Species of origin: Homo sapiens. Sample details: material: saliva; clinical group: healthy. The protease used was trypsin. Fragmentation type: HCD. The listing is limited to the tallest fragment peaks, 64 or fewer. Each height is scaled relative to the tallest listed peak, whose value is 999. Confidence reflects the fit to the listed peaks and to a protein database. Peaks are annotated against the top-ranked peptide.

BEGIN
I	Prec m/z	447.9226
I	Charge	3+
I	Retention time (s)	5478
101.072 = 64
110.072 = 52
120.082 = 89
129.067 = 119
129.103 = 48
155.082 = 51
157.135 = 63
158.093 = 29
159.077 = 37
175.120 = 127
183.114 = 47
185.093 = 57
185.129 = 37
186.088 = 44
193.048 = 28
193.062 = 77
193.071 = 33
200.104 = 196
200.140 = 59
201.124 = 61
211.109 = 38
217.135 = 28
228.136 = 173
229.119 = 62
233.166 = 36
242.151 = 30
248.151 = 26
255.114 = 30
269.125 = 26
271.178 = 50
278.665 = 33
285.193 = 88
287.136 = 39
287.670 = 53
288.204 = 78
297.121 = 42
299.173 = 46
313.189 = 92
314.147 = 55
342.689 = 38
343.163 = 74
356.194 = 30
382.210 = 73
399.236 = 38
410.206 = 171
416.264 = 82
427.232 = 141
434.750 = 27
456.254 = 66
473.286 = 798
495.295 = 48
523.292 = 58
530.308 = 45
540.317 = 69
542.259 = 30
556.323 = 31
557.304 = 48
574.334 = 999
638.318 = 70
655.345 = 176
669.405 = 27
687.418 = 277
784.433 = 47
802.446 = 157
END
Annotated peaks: y1 (175.120), y2 (288.204), y3 (416.264), y4 (473.286), y5 (574.334), y5++ (287.670), y6 (687.418), y7 (802.446), b2 (129.067), b3 (200.104), b4 (313.189), b5 (427.232), b6 (540.317), b7 (655.345), y1-NH3 (158.093), y2-NH3 (271.178), y3-NH3 (399.236), y5-H2O (556.323), y5-NH3 (557.304), y5-H2O++ (278.665), y6-H2O (669.405), y7-H2O (784.433), b5-NH3 (410.206), b6-NH3 (523.292), b7-NH3 (638.318), a2 (101.072), a4 (285.193), int. AL-CO (157.135), int. TG (159.077), int. AL (185.129), int. GQ (186.088), int. LN-CO (200.140), int. LD-CO (201.124), int. LN (228.136), int. LD (229.119), int. QL (242.151), int. TGQ-H2O (269.125), int. TGQ (287.136), int. ALN (299.173), int. NLD (343.163), int. GALN (356.194)
ID: AGALNLDITGQLR, 0.99
Theoretical neutral mass: 1340.7412 Da; Organism: Homo sapiens